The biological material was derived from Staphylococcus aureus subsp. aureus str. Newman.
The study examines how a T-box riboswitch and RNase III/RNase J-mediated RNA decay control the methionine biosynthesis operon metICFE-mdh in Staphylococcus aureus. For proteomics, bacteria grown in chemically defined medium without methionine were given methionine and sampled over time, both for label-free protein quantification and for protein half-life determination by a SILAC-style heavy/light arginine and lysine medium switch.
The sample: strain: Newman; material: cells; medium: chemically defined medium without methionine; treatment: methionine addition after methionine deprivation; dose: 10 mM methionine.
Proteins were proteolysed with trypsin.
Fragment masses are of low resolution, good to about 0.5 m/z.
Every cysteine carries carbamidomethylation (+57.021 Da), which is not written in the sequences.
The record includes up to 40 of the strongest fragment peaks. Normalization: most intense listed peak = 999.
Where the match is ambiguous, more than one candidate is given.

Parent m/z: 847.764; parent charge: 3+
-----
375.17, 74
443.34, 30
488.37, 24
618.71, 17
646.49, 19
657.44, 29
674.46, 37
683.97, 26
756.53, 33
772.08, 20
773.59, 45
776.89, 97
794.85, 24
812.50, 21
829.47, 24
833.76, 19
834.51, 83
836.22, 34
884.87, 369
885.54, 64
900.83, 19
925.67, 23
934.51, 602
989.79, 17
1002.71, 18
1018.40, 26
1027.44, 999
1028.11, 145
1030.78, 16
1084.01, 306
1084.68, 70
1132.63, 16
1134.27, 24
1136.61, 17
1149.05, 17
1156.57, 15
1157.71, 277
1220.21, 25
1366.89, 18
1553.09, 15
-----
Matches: {"LNFLWVTDWPLLEYDEDAK(+8)R(+10)": "90%"}
PTMs: a heavy SILAC label on K19 and a heavy SILAC label on R20 | Chemical formula: C107[13C]12H171N21[15N]6O34 | Calculated mass: 2540.2706 Da | Share of listed intensity explained: 81% | Cleavages seen: 7 of 19 | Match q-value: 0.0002 | From protein: Aspartate--tRNA ligase (aspS, A6QHH2) | Position in protein: 427-446 | Observed mass: 2540.270 Da | Order not shown by the fragments: L1-F3, P10-R20
Marked peaks:
-----
375.17, 74 <b3>
443.34, 30 <?>
488.37, 24 <b4>
618.71, 17 <?>
646.49, 19 <?>
657.44, 29 <b5-17>
674.46, 37 <b5>
683.97, 26 <y11^2+>
756.53, 33 <b6-17>
772.08, 20 <?>
773.59, 45 <b6>
776.89, 97 <y12^2+>
794.85, 24 <?>
812.50, 21 <?>
829.47, 24 <?>
833.76, 19 <?>
834.51, 83 <y13^2+>
836.22, 34 <?>
884.87, 369 <y14^2+>
885.54, 64 <?>
900.83, 19 <?>
925.67, 23 <y15-18^2+>
934.51, 602 <y15^2+>
989.79, 17 <?>
1002.71, 18 <?>
1018.40, 26 <?>
1027.44, 999 <y16^2+>
1028.11, 145 <?>
1030.78, 16 <?>
1084.01, 306 <y17^2+>
1084.68, 70 <?>
1132.63, 16 <?>
1134.27, 24 <?>
1136.61, 17 <?>
1149.05, 17 <?>
1156.57, 15 <?>
1157.71, 277 <y18^2+ or b9-18>
1220.21, 25 <?>
1366.89, 18 <?>
1553.09, 15 <?>
-----